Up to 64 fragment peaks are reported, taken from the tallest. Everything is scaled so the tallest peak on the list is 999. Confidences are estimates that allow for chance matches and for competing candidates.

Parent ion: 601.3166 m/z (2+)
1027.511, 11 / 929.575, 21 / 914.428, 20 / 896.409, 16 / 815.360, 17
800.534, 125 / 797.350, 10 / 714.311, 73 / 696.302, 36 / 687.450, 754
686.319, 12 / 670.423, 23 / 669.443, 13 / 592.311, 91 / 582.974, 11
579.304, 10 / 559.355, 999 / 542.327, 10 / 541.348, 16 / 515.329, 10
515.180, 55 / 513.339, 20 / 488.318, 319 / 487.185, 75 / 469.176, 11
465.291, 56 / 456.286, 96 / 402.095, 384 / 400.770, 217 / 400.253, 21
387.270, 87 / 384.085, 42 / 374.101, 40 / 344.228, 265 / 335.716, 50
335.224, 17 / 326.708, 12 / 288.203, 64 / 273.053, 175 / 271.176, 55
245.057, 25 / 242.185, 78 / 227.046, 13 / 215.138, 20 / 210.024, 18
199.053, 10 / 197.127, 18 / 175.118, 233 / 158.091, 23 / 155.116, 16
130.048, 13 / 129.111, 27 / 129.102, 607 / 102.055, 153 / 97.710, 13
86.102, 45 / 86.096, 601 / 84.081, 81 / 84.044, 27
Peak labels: 84.044 (immonium E-H2O), 84.081 (immonium K-NH3), 86.096 (immonium L/I), 102.055 (immonium E), 158.091 (y1-NH3), 175.118 (y1), 242.185 (int. IK), 245.057 (a2), 271.176 (y2-NH3), 273.053 (b2), 288.203 (y2), 335.224 (y6-H2O^2), 335.716 (y6-NH3^2), 344.228 (y6^2), 374.101 (a3), 384.085 (b3-H2O), 387.270 (y3), 400.253 (int. KATV), 400.770 (y7^2), 402.095 (b3), 456.286 (y8-H2O^2), 465.291 (y8^2), 487.185 (a4), 488.318 (y4), 515.180 (b4), 541.348 (y5-H2O), 542.327 (y5-NH3), 559.355 (y5), 592.311 (prec-H2O^2), 669.443 (y6-H2O), 670.423 (y6-NH3), 686.319 (a6), 687.450 (y6), 696.302 (b6-H2O), 714.311 (b6), 797.350 (b7-H2O), 800.534 (y7), 815.360 (b7), 896.409 (b8-H2O), 914.428 (b8), 929.575 (y8), 1027.511 (b9)
Proposed peptides:
  C(pyrocam)EEIKATVIR | leaning
Precursor neutral mass: 1200.619 Da

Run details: The study covers Homo sapiens and Mus musculus. The digestion used trypsin. MS used: Q Exactive.